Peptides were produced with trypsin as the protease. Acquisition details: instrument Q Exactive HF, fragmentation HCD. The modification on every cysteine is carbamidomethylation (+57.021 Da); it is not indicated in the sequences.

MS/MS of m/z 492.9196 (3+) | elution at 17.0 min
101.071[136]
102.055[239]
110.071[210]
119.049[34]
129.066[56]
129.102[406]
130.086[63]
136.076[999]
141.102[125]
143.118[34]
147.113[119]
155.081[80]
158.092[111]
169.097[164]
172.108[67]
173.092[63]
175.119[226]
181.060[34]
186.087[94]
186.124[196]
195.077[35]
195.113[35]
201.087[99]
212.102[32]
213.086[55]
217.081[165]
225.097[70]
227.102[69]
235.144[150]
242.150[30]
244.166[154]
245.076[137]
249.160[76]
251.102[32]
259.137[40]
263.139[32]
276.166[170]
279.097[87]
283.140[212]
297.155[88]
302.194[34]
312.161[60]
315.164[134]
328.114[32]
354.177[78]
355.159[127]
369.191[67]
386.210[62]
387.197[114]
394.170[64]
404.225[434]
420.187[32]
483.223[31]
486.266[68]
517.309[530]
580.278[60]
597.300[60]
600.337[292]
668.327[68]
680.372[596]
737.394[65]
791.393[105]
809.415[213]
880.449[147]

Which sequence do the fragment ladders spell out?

The precursor ion at m/z 492.9196 carries charge 3+, so its neutral mass is 1475.737 Da.

y ions: C-terminus first, starting mass water plus a proton (19.018):
y1 175.119: +156.101 = R
y2 276.166: +101.047 = T
y3 404.225: +128.059 = Q
y4 517.309: +113.084 = L/I
y5 680.372: +163.063 = Y
y6 809.415: +129.043 = E
y7 880.449: +71.034 = A
Last y ion to whole peptide (MH+): 596.30 = an unread stretch

b series, N-terminal end first, starting from the mass of a proton (1.007):
b2 186.124: +185.117 = perhaps G + K (order unknown)
b3 315.164: +129.040 = E
b(n) 597.300: +282.136 = an unread stretch

Sequence with mass gaps: {185.117}E{282.136}AEYLQTR. L is written for L/I.

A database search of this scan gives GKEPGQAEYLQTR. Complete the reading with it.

GK accounts for the 185.117 gap (calc. 185.116).
PGQ accounts for the 282.136 gap (calc. 282.133).
The whole peptide comes to 1475.737 Da, against 1475.737 measured.

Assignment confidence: confident, 99%
Assignments: 101.07 = imm Q | 102.06 = imm E | 136.08 = imm Y | 155.08 = PG internal | 158.09 = y(1)-NH3 | 169.10 = b(2)-NH3 | 173.09 = AE-CO internal | 175.12 = y(1) | 186.09 = GQ internal | 186.12 = b(2) | 201.09 = AE internal | 227.10 = EP internal | 242.15 = LQ internal | 259.14 = y(2)-NH3 | 276.17 = y(2) | 283.14 = PGQ internal | 297.16 = b(3)-H2O | 315.16 = b(3) | 354.18 = PGQA internal | 386.21 = y(3)-H2O | 387.20 = y(3)-NH3 | 404.23 = y(3) | 517.31 = y(4) | 580.28 = b(6)-NH3 | 597.30 = b(6) | 680.37 = y(5) | 809.42 = y(6) | 880.45 = y(7)